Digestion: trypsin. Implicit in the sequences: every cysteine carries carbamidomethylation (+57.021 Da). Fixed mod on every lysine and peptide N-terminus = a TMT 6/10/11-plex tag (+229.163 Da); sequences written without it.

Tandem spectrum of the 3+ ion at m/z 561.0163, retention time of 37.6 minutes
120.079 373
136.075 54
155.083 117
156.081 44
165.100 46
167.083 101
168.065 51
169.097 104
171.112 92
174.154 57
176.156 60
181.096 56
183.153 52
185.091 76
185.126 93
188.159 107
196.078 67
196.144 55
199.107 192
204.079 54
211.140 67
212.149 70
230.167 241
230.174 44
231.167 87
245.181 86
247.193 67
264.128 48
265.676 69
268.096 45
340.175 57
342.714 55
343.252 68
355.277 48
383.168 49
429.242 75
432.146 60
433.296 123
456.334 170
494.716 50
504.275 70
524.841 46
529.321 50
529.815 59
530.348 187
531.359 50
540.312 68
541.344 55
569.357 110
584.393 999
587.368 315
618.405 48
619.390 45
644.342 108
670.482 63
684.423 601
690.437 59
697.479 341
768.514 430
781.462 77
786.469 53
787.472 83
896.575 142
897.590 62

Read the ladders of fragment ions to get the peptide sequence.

Precursor at m/z 561.0163 and 3+, hence neutral mass 1680.027 Da.

The y series is read from the C-terminus and starts from water plus a proton (19.018):
y2 433.296: +414.278 = perhaps G + K(+229.16) (order unknown)
y3 530.348: +97.052 = P
y4 587.368: +57.020 = G
y5 684.423: +97.055 = P
Interval from the last y ion to the full peptide (MH+): 996.61 = a gap, not read here

Take a proton (1.007) as the start and read the b series from the N-terminus:
b1 343.252: +342.245 = L/I with the terminal +229.16
b2 456.334: +113.082 = L/I
b3 584.393: +128.059 = Q
b4 697.479: +113.086 = L/I
b5 768.514: +71.035 = A
b6 896.575: +128.061 = Q

Between the cleavages of b 896.575 and y 684.423, by the precursor mass: 101.04 = T

These singly charged ions give only part of the sequence: LLQLAQTPGP<gap 414.278>. Leu and Ile weigh the same, so both are written L.

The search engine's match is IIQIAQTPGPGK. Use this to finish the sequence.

The gap of 414.278 is GK[TMT6plex], calculated 414.279.
The whole peptide comes to 1680.034 Da, against 1680.027 measured.

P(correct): 0.99
Fragment annotation: 171.11 int(TP-CO), 181.10 int(TP-H2O), 185.13 int(IA), 199.11 int(TP), 230.17 intact tag, 265.68 y3 2+, 342.71 y5 2+, 343.25 b1, 433.30 y2, 456.33 b2, 530.35 y3, 569.36 y4-H2O, 584.39 b3, 587.37 y4, 684.42 y5, 697.48 b4, 768.51 b5, 896.58 b6